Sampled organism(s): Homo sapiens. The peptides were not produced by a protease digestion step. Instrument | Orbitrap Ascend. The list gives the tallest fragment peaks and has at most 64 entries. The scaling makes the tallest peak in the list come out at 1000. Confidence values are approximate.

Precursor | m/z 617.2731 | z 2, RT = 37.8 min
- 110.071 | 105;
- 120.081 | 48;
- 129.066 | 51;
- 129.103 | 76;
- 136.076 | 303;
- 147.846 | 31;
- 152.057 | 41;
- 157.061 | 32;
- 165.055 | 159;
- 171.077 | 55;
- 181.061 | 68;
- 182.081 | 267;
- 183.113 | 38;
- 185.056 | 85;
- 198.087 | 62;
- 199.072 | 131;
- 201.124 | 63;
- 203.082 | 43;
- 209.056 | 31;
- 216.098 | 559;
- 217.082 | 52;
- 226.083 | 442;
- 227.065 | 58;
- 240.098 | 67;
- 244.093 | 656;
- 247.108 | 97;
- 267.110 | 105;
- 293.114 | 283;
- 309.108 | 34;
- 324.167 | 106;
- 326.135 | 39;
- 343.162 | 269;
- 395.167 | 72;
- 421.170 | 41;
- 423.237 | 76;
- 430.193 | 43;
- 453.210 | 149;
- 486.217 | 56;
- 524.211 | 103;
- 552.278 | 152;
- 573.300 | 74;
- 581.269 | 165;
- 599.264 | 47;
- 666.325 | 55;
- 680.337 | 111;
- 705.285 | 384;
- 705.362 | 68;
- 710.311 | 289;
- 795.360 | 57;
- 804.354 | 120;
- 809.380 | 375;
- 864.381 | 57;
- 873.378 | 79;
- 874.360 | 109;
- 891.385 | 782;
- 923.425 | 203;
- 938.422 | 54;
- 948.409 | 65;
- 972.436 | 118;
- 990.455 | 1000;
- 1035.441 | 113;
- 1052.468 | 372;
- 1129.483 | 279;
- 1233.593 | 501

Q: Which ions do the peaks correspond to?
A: 182.081 = y1, 705.285 = y5, 804.354 = y6, 891.385 = y7, 990.455 = y8, 244.093 = b2, 343.162 = b3, 430.193 = b4, 666.325 = b6, 795.360 = b7, 923.425 = b8, 1052.468 = b9, 293.114 = y2-H2O, 421.170 = y3-H2O, 873.378 = y7-H2O, 874.360 = y7-NH3, 972.436 = y8-H2O, 226.083 = b2-H2O, 227.065 = b2-NH3, 326.135 = b3-NH3, 453.210 = b8-H2O^2, 1035.441 = b9-NH3, 216.098 = a2, 267.110 = int(HE), 324.167 = int(SVH), 395.167 = int(HEQ), 423.237 = int(VSVH), 524.211 = int(HEQE), 110.071 = imm. H, 136.076 = imm. Y

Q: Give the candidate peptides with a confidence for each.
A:
1) NEVSVHEQEY [0.99]

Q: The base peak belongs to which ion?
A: You are looking at y8 at m/z 990.455, which corresponds to the last 8 residues (VSVHEQEY), charge 1+.

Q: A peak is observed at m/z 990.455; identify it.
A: You are looking at y8 at m/z 990.455, which corresponds to the last 8 residues (VSVHEQEY), charge 1+.

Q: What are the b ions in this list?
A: b2, b3, b4, b6, b7, b8 and b9.